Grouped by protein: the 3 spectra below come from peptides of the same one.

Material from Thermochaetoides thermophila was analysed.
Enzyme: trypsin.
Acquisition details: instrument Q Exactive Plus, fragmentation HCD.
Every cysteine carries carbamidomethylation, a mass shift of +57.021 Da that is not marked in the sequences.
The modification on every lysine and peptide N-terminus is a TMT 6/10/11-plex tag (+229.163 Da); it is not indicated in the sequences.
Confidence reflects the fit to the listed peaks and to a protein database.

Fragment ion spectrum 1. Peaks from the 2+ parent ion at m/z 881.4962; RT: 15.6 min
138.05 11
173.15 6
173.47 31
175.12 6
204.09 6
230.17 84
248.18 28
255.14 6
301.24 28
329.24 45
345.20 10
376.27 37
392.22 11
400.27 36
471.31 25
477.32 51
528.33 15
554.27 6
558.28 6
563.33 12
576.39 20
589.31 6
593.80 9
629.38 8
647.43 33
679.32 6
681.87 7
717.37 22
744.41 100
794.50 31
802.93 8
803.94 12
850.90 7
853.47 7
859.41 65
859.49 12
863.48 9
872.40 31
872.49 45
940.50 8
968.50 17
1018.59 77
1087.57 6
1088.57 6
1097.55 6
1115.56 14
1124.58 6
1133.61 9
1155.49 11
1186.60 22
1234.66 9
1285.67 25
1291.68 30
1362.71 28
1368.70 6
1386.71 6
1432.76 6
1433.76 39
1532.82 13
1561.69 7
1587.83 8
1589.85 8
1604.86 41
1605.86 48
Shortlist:
  VAAGTDHSFAVTK (0.99)
Marked peaks: 376.27 (y1) | 477.32 (y2) | 576.39 (y3) | 647.43 (y4) | 794.50 (y5) | 1018.59 (y7) | 1133.61 (y8) | 1234.66 (y9) | 1291.68 (y10) | 1362.71 (y11) | 681.87 (y11(2+)) | 1433.76 (y12) | 717.37 (y12(2+)) | 329.24 (b1) | 400.27 (b2) | 471.31 (b3) | 528.33 (b4) | 629.38 (b5) | 744.41 (b6) | 968.50 (b8) | 1115.56 (b9) | 558.28 (b9(2+)) | 1186.60 (b10) | 593.80 (b10(2+)) | 1285.67 (b11) | 1386.71 (b12) | 1097.55 (b9-H2O) | 1368.70 (b12-H2O) | 301.24 (a1) | 940.50 (a8) | 1087.57 (a9) | 872.49 (parent-H2O(2+)) | 230.17 (cleaved tag) | 1088.57 (a9 iso1)

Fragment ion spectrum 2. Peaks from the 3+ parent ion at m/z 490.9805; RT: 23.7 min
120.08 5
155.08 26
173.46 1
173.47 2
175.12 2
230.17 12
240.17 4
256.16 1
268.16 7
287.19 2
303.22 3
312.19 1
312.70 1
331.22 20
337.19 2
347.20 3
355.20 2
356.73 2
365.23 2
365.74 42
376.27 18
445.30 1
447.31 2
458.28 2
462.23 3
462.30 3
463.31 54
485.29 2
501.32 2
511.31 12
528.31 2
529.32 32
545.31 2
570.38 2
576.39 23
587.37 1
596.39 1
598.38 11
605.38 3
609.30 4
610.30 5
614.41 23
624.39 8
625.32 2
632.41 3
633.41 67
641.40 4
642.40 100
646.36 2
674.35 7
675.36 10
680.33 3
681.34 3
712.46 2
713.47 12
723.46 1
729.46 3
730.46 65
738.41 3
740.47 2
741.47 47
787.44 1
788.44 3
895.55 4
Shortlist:
  TPTLVPGLSK (0.99)
Marked peaks: 376.27 (y1) | 463.31 (y2) | 576.39 (y3) | 633.41 (y4) | 730.46 (y5) | 365.74 (y5(2+)) | 331.22 (b1) | 529.32 (b3) | 642.40 (b4) | 741.47 (b5) | 895.55 (b7) | 445.30 (y2-H2O) | 712.46 (y5-H2O) | 356.73 (y5-H2O(2+)) | 511.31 (b3-H2O) | 624.39 (b4-H2O) | 723.46 (b5-H2O) | 303.22 (a1) | 501.32 (a3) | 614.41 (a4) | 713.47 (a5) | 155.08 (internal PG) | 268.16 (internal PGL) | 312.19 (internal PTL) | 355.20 (internal PGLS) | 230.17 (cleaved tag)
Another precursor seems to contribute: IDSELAFDTAR (3+), giving 175.12 (y1) | 347.20 (y3) | 458.28 (b2) | 462.23 (y4) | 545.31 (b3) | 609.30 (y5) | 674.35 (b4) | 680.33 (y6) | 787.44 (b5)

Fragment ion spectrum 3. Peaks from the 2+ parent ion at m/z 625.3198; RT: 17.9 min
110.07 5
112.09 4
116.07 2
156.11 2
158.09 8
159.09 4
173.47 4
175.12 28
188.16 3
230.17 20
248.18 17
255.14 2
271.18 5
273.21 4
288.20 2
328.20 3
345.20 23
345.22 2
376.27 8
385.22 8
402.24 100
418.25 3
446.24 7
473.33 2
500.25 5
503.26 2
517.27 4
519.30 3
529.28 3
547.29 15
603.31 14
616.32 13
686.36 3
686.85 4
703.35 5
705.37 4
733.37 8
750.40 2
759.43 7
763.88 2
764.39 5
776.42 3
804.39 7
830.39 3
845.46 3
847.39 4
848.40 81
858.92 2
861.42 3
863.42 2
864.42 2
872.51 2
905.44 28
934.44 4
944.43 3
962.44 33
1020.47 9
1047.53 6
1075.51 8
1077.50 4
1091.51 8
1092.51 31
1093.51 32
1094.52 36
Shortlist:
  DTTWDGGLR (0.99)
Marked peaks: 175.12 (y1) | 288.20 (y2) | 345.22 (y3) | 402.24 (y4) | 517.27 (y5) | 703.35 (y6) | 804.39 (y7) | 905.44 (y8) | 345.20 (b1) | 446.24 (b2) | 547.29 (b3) | 733.37 (b4) | 848.40 (b5) | 962.44 (b7) | 1075.51 (b8) | 158.09 (y1-NH3) | 271.18 (y2-NH3) | 328.20 (y3-NH3) | 385.22 (y4-NH3) | 529.28 (b3-H2O) | 830.39 (b5-H2O) | 944.43 (b7-H2O) | 418.25 (a2) | 519.30 (a3) | 705.37 (a4) | 934.44 (a7) | 1047.53 (a8) | 616.32 (parent-H2O(2+)) | 112.09 (immonium R-NH3) | 159.09 (immonium W) | 230.17 (cleaved tag)

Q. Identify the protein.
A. Putative regulator of chromosome condensation protein (CTHT_0044600, G0S954, Chaetomium thermophilum).

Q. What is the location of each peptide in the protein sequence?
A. DTTWDGGLR (267-275), TPTLVPGLSK (356-365), VAAGTDHSFAVTK (549-561).

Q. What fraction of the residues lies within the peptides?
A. 32 of 623 amino acid residues (5%).